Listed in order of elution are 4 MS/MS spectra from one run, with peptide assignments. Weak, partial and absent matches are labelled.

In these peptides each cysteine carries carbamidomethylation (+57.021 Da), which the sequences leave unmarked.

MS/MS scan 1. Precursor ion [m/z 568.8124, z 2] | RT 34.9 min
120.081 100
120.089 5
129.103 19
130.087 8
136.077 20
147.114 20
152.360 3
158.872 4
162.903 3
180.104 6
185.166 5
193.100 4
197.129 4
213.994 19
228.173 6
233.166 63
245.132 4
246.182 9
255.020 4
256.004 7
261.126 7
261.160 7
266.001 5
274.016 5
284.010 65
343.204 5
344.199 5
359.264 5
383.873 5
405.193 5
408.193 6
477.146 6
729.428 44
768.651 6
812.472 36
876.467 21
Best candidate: no peptide assigned

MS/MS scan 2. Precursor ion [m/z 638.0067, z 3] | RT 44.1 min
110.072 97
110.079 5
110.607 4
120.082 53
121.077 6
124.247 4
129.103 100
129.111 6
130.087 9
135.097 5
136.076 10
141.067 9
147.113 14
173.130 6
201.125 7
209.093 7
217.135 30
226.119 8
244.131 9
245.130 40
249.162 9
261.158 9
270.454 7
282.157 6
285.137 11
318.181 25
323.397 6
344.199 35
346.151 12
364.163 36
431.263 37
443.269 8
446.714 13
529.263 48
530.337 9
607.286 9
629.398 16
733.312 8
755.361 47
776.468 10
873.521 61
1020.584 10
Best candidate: ADVKDPEHFPFVVLGNK (99%)
Peak annotations: 147.113 = y(1) +K; 261.158 = y(2) +N; 318.181 = y(3) +G; 431.263 = y(4) +L; 530.337 = y(5) +V; 629.398 = y(6) +V; 776.468 = y(7) +F; 873.521 = y(8) +P; 1020.584 = y(9) +F; 529.263 = b(5); 755.361 = b(7) +PE; 446.714 = b(8)++ +H; 129.103 = y(1)-H2O; 130.087 = y(1)-NH3; 244.131 = y(2)-NH3; 217.135 = int(FP-CO); 245.130 = int(FP); 285.137 = int(HF); 344.199 = int(PFV); 346.151 = int(PEH-H2O); 364.163 = int(PEH); 443.269 = int(PFVV); 110.072 = H immonium; 120.082 = F immonium

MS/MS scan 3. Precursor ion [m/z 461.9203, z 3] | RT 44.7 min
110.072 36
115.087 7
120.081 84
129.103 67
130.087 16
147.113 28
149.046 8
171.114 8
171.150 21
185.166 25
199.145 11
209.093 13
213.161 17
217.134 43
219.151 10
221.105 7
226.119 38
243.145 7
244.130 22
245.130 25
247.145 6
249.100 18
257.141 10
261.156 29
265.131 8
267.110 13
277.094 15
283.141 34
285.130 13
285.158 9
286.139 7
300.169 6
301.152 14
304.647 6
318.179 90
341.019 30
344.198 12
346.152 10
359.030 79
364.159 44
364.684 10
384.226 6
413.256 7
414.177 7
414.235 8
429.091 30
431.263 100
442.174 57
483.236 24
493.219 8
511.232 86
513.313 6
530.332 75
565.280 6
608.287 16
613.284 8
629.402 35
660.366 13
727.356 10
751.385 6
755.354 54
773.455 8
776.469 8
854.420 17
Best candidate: PEHFPFVVLGNK (99%)
Peak annotations: 147.113 = y(1) +K; 261.156 = y(2) +N; 318.179 = y(3) +G; 431.263 = y(4) +L; 530.332 = y(5) +V; 629.402 = y(6) +V; 776.469 = y(7) +F; 511.232 = b(4); 608.287 = b(5) +P; 304.647 = b(5)++; 755.354 = b(6) +F; 854.420 = b(7) +V; 129.103 = y(1)-H2O; 130.087 = y(1)-NH3; 243.145 = y(2)-H2O; 244.130 = y(2)-NH3; 300.169 = y(3)-H2O; 301.152 = y(3)-NH3; 413.256 = y(4)-H2O; 414.235 = y(4)-NH3; 209.093 = b(2)-H2O; 346.152 = b(3)-H2O; 493.219 = b(4)-H2O; 483.236 = a(4); 727.356 = a(6); 171.114 = int(LG); 171.150 = int(VV-CO); 185.166 = int(VL-CO); 199.145 = int(VV); 213.161 = int(VL); 217.134 = int(FP-CO); 219.151 = int(FV-CO); 245.130 = int(FP); 247.145 = int(FV); 249.100 = int(EH-H2O); 267.110 = int(EH); 285.158 = int(LGN); 344.198 = int(PFV); 384.226 = int(VLGN); 414.177 = int(EHF); 110.072 = H immonium; 120.081 = F immonium

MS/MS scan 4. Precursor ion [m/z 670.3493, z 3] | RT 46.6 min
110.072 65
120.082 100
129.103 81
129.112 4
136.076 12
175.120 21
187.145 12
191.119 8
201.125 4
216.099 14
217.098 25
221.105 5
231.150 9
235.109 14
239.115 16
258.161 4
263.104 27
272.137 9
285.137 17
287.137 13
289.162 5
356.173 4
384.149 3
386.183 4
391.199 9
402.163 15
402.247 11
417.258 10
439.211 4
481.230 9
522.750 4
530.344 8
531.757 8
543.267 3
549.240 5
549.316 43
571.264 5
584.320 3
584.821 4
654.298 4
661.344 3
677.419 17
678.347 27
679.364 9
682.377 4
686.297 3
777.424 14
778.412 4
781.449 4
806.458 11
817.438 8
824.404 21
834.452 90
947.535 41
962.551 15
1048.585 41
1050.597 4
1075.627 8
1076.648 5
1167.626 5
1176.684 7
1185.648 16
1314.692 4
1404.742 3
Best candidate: KFDSQAFHTIGVEFLNR (99%)
Peak annotations: 175.120 = y(1) +R; 289.162 = y(2) +N; 402.247 = y(3) +L; 549.316 = y(4) +F; 777.424 = y(6) +VE; 834.452 = y(7) +G; 947.535 = y(8) +I; 1048.585 = y(9) +T; 1185.648 = y(10) +H; 391.199 = b(3) +KFD; 824.404 = b(7); 481.230 = b(8)++ +H; 531.757 = b(9)++ +T; 272.137 = y(2)-NH3; 1167.626 = y(10)-H2O; 584.320 = y(10)-H2O++; 1314.692 = y(11)-H2O; 258.161 = b(2)-H2O; 522.750 = b(9)-H2O++; 216.099 = int(SQ); 221.105 = int(HT-H2O); 235.109 = int(FD-CO); 239.115 = int(HT); 263.104 = int(FD); 285.137 = int(FH); 287.137 = int(SQA); 356.173 = int(AFH); 386.183 = int(FHT); 402.163 = int(DSQA); 110.072 = H immonium; 120.082 = F immonium; 584.821 = y(10)-H2O++ iso1

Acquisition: Material from Homo sapiens was analysed. The peptide ions were fragmented by HCD.